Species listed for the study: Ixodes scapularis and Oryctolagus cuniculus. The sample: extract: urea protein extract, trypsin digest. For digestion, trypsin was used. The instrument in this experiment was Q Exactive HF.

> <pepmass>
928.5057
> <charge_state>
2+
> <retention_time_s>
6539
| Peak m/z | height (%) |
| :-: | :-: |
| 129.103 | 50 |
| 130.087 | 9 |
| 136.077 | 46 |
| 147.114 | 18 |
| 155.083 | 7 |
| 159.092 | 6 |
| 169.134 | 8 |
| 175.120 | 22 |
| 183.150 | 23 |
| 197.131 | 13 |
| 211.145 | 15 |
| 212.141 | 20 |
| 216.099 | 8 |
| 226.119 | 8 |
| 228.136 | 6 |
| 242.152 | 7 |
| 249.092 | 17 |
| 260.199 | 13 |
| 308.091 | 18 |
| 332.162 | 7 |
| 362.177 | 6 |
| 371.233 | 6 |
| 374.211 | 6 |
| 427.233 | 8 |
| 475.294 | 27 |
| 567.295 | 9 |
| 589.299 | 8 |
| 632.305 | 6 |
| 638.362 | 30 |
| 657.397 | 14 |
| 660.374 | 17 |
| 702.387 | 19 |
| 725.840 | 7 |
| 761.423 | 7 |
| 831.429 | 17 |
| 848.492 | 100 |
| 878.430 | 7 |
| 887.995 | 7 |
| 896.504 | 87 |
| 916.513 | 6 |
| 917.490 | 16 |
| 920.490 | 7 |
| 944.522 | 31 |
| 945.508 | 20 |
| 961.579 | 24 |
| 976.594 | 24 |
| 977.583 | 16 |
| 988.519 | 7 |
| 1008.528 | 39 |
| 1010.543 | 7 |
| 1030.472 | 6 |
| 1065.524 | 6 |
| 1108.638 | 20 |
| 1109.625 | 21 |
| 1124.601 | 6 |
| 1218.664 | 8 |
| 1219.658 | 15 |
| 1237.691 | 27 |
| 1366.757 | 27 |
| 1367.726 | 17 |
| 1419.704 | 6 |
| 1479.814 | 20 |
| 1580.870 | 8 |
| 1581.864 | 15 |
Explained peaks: 848.492 [y7], 896.504 [p-CH4SO 2+], 129.103 [y1-H2O], 136.077 [immonium Y], 1008.528 [b8], 944.522 [b8-CH4SO], 638.362 [y5], 1237.691 [y10], 475.294 [y4], 961.579 [y8], 1108.638 [y9], 212.141 [b2-CH4SO], 1479.814 [y12], 702.387 [int. PIYSQI], 147.114 [y1], 831.429 [b7-CH4SO], 260.199 [y2], 130.087 [y1-NH3], 1218.664 [b10], 1580.870 [y13], 589.299 [int. PIYSQ], 362.177 [int. M[Oxidation]TL], 371.233 [y3-NH3], 374.211 [int. PIY]
Candidate: KM[Oxidation]TLEEFLPIYSQIK
Posterior probability: 99%
Alternative assignments: -
Modified residues: oxidation on M2; Molecular formula: C86H138N18O25S; Error: +9.0 ppm; Matched intensity: 58%; Backbone bonds with an ion: 10 of 14; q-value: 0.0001; Neutral mass: 1854.997 Da; Stretches of unproven order: K1-M2, L4-E5, P9-I10, S12-Q13